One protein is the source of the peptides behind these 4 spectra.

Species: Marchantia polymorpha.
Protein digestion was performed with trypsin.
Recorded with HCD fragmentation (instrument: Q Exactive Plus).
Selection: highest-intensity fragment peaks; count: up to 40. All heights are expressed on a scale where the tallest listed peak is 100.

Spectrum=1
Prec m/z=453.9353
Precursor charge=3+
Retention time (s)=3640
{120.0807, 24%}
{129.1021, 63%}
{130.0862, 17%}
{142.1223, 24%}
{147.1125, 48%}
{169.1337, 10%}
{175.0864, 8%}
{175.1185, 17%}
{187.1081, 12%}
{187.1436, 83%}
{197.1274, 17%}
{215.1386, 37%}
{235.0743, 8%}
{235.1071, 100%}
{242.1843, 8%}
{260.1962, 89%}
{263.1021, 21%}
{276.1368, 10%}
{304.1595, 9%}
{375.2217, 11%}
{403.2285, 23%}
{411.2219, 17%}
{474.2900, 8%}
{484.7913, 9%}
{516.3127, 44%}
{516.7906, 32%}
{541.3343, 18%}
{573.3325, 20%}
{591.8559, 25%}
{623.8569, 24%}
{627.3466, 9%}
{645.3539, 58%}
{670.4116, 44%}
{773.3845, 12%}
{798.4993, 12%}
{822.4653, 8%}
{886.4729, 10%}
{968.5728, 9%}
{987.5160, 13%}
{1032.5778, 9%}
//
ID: ITLSM(ox)KPVVDIK (secure)
Peak identities:
- 147.1125: y1
- 260.1962: y2
- 375.2217: y3
- 474.2900: y4
- 670.4116: y6
- 798.4993: y7
- 1032.5778: y9
- 516.7906: y9++
- 573.3325: y10++
- 623.8569: y11++
- 215.1386: b2
- 129.1021: y1-H2O
- 130.0862: y1-NH3
- 242.1843: y2-H2O
- 968.5728: y9-CH4SO
- 484.7913: y9-CH4SO++
- 541.3343: y10-CH4SO++
- 591.8559: y11-CH4SO++
- 197.1274: b2-H2O
- 187.1436: a2
- 235.0743: internal SM(ox)
- 276.1368: internal M(ox)K
- 411.2219: internal PVVD

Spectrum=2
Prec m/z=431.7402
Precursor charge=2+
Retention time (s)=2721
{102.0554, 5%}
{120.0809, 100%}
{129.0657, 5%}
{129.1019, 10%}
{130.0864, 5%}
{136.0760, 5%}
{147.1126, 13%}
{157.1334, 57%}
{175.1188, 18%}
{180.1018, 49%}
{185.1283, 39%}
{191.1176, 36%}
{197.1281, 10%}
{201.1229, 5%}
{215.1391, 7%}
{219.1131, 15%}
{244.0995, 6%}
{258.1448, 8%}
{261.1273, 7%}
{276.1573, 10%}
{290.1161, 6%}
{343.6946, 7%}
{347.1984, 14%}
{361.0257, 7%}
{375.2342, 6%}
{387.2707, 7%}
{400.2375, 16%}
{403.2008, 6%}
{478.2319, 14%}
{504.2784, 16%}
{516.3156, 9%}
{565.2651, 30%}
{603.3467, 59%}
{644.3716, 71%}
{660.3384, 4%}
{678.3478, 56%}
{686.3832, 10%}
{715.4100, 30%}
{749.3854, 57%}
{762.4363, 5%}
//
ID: IALSMAEK (secure)
Peak identities:
- 147.1126: y1
- 276.1573: y2
- 478.2319: y4
- 565.2651: y5
- 678.3478: y6
- 749.3854: y7
- 185.1283: b2
- 129.1019: y1-H2O
- 130.0864: y1-NH3
- 258.1448: y2-H2O
- 660.3384: y6-H2O
- 157.1334: a2
- 290.1161: internal SMA
- 403.2008: internal ALSM
- 102.0554: immonium E

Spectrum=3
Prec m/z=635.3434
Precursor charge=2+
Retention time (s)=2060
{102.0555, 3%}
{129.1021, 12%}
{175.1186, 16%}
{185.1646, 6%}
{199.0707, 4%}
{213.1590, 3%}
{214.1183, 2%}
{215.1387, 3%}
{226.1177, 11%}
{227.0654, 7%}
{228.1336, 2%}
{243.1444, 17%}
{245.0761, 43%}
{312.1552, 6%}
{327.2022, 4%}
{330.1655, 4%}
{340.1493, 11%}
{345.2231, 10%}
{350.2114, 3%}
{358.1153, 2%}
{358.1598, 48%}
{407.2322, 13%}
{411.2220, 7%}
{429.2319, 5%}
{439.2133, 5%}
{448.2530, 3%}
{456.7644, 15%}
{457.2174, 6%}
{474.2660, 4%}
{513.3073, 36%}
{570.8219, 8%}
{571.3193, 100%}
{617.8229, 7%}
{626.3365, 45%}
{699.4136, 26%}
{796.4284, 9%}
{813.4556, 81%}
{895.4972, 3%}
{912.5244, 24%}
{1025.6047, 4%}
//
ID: EDLVNKPEAVR (secure)
Peak identities:
- 175.1186: y1
- 345.2231: y3
- 474.2660: y4
- 571.3193: y5
- 699.4136: y6
- 350.2114: y6++
- 813.4556: y7
- 407.2322: y7++
- 912.5244: y8
- 456.7644: y8++
- 1025.6047: y9
- 513.3073: y9++
- 570.8219: y10++
- 245.0761: b2
- 358.1598: b3
- 895.4972: y8-NH3
- 448.2530: y8-NH3++
- 227.0654: b2-H2O
- 340.1493: b3-H2O
- 439.2133: b4-H2O
- 102.0555: a1
- 330.1655: a3
- 626.3365: precursor-H2O++
- 185.1646: internal LV-CO
- 213.1590: internal LV
- 214.1183: internal VN
- 243.1444: internal NK
- 327.2022: internal LVN

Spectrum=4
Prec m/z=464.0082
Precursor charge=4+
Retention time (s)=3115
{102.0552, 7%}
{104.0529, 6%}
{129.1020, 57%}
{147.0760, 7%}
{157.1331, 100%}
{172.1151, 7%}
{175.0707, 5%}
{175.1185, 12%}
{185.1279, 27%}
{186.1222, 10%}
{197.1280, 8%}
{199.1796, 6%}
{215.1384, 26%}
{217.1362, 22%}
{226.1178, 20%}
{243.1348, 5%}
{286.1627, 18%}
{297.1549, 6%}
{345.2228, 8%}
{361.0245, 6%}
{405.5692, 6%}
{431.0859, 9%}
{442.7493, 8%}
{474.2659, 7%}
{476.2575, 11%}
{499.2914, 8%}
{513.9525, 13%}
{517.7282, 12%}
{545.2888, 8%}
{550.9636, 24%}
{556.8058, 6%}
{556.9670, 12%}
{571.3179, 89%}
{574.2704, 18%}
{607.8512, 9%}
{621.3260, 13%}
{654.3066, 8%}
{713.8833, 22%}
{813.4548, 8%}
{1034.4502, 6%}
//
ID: AIELGKEDLANKPEAVR (secure)
Peak identities:
- 175.1185: y1
- 345.2228: y3
- 474.2659: y4
- 571.3179: y5
- 286.1627: y5++
- 813.4548: y7
- 442.7493: y8++
- 499.2914: y9++
- 556.8058: y10++
- 621.3260: y11++
- 713.8833: y13++
- 476.2575: y13+++
- 513.9525: y14+++
- 556.9670: y15+++
- 185.1279: b2
- 157.1331: a2
- 186.1222: internal GK
- 215.1384: internal IE-CO
- 243.1348: internal IE
- 102.0552: immonium E

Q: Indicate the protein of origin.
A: Elongation factor Ts, mitochondrial (EFTS, A0A176WAV9).

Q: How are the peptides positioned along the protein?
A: IALSMAEK (305-312), ITLSMKPVVDIK (432-443), EDLVNKPEAVR (1115-1125), AIELGKEDLANKPEAVR (1362-1378).

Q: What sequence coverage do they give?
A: Together they cover 48 out of 1456 residues (3%).